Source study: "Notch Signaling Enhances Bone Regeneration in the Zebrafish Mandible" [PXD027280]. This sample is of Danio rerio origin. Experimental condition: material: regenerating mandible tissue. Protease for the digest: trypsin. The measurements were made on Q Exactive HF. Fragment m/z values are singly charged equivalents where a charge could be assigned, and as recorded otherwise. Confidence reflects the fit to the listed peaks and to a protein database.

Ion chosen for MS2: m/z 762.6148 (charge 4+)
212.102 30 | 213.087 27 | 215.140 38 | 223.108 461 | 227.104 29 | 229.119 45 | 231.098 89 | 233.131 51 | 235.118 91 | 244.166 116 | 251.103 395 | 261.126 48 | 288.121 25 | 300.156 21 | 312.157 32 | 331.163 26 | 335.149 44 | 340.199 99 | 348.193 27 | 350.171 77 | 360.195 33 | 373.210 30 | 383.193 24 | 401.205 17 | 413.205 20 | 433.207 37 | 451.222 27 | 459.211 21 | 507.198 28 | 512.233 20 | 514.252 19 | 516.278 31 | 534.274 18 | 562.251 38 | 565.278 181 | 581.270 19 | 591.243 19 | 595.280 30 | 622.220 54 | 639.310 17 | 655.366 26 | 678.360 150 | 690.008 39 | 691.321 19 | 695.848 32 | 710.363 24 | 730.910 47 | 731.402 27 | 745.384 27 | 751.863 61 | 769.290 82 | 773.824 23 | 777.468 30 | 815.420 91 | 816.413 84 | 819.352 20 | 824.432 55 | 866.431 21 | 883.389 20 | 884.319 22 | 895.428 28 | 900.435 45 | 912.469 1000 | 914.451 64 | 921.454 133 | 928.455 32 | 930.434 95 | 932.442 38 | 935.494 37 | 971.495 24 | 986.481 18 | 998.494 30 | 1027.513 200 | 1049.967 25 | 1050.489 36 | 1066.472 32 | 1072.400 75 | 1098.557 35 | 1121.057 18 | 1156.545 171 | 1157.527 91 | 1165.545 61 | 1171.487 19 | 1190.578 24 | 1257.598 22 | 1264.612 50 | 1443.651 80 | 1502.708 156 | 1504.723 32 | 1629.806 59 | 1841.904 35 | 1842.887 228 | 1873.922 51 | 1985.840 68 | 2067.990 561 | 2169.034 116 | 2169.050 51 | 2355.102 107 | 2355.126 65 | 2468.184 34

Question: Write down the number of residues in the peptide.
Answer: 27 residues.

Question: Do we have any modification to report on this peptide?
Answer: No, nothing to report.

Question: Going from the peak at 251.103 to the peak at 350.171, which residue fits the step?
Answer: The gap amounts to 99.068; the matching residue is valine (V) at residue mass 99.068.

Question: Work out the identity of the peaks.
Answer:
y5: 565.278
y6 +L: 678.360
y7 +H: 815.420
y8 +P: 912.469
y9 +D: 1027.513
y9++: 514.252
y10 +Y: 1190.578
y13 +PSQ: 1502.708
y13++: 751.863
y16 +PNK: 1841.904
y16++: 921.454
y18 +PE: 2067.990
y18+++: 690.008
y19 +T: 2169.034
y21 +DA: 2355.102
y22 +I: 2468.184
y23+++ +E: 866.431
b2 +SY: 251.103
b3 +V: 350.171
b4 +T: 451.222
y6-NH3++: 331.163
y8-NH3: 895.428
b4-H2O: 433.207
b5-H2O: 562.251
a2: 223.108
PN internal: 212.102
DP internal: 213.087
PE internal: 227.104
ID internal: 229.119
TE internal: 231.098
PH internal: 235.118
DAT internal: 288.121
IDA internal: 300.156
PNK internal: 340.199
IDAT internal: 401.205
TEID internal: 459.211
PSQYD internal: 591.243

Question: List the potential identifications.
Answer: SYVTEIDATPEPNKPSQYDPHLGFGER
Conf.: 99%
Not ruled out: none in contention

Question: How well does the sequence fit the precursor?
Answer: The error is -0.2 ppm relative to the theoretical m/z of 762.6150.

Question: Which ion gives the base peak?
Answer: The signal at m/z 912.469 corresponds to y8, namely the last 8 residues (PHLGFGER), charge 1+.

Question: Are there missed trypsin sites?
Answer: The peptide contains none.

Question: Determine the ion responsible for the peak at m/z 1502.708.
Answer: It is y13 at m/z 1502.708: the last 13 residues (PSQYDPHLGFGER), charge 1+.